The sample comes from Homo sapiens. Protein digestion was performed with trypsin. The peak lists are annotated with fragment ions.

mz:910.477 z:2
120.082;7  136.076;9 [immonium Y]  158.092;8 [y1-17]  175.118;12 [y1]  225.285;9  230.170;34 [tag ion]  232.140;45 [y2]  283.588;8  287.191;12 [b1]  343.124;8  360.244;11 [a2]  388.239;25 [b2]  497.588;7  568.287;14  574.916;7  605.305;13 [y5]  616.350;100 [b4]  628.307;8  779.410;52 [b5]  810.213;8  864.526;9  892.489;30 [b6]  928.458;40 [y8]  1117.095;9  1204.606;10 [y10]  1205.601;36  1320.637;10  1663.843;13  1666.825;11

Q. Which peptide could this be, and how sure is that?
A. (+229.16)-GTLDYLPPEMIEGR, 99%

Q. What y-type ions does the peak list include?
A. y1, y2, y5, y8 and y10.

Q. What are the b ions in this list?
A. b1, b2, b4, b5 and b6.